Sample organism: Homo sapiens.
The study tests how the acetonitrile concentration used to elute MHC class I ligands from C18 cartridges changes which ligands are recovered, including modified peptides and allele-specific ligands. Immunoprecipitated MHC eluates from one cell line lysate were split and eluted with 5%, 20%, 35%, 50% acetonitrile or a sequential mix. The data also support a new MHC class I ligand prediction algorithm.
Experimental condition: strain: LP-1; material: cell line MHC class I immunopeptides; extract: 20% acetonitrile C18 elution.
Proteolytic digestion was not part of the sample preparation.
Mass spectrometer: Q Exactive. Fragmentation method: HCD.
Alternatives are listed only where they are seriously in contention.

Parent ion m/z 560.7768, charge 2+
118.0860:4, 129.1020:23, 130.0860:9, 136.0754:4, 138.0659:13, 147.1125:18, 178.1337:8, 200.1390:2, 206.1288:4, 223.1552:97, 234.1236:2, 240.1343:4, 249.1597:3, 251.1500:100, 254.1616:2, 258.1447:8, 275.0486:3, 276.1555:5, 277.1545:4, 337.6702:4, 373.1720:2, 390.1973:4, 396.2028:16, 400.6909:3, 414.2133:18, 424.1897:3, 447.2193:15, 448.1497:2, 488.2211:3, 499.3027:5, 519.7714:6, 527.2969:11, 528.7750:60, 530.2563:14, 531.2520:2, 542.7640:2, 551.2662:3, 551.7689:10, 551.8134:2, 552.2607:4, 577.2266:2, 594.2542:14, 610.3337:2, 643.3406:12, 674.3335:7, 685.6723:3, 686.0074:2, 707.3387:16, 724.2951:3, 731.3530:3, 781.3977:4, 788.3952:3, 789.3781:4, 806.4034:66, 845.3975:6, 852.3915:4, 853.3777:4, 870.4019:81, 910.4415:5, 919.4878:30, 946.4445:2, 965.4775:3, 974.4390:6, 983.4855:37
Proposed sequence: HLYIM[Oxidation]GNEK (confidence 99%)
Mods: oxidation on M5 | Elemental formula: C49H77N13O15S | Matched intensity: 91% | Bond coverage: 8 of 8 | Protein match: Hepatocyte growth factor (HGF, P14210) | Location: 633-641 | Residues whose order the peaks leave open: none
Ions assigned:
118.0860:4 <?>, 129.1020:23 <y1-H2O>, 130.0860:9 <y1-NH3>, 136.0754:4 <immonium Y>, 138.0659:13 <?>, 147.1125:18 <y1>, 178.1337:8 <?>, 200.1390:2 <?>, 206.1288:4 <?>, 223.1552:97 <a2>, 234.1236:2 <?>, 240.1343:4 <?>, 249.1597:3 <LY-CO internal>, 251.1500:100 <b2>, 254.1616:2 <?>, 258.1447:8 <y2-H2O>, 275.0486:3 <?>, 276.1555:5 <y2>, 277.1545:4 <LY internal>, 337.6702:4 <b5++>, 373.1720:2 <y3-NH3>, 390.1973:4 <y3>, 396.2028:16 <b3-H2O>, 400.6909:3 <?>, 414.2133:18 <b3>, 424.1897:3 <YIM[Oxidation] internal>, 447.2193:15 <y4>, 448.1497:2 <M[Oxidation]GNE internal>, 488.2211:3 <?>, 499.3027:5 <a4>, 519.7714:6 <?>, 527.2969:11 <b4>, 528.7750:60 <parent-CH4SO++>, 530.2563:14 <y5-CH4SO>, 531.2520:2 <?>, 542.7640:2 <?>, 551.2662:3 <?>, 551.7689:10 <parent-H2O++>, 551.8134:2 <?>, 552.2607:4 <parent-NH3++>, 577.2266:2 <y5-NH3>, 594.2542:14 <y5>, 610.3337:2 <b5-CH4SO>, 643.3406:12 <y6-CH4SO>, 674.3335:7 <b5>, 685.6723:3 <?>, 686.0074:2 <?>, 707.3387:16 <y6>, 724.2951:3 <?>, 731.3530:3 <b6>, 781.3977:4 <b7-CH4SO>, 788.3952:3 <?>, 789.3781:4 <?>, 806.4034:66 <y7-CH4SO>, 845.3975:6 <b7>, 852.3915:4 <y7-H2O>, 853.3777:4 <y7-NH3>, 870.4019:81 <y7>, 910.4415:5 <b8-CH4SO>, 919.4878:30 <y8-CH4SO>, 946.4445:2 <a8>, 965.4775:3 <y8-H2O>, 974.4390:6 <b8>, 983.4855:37 <y8>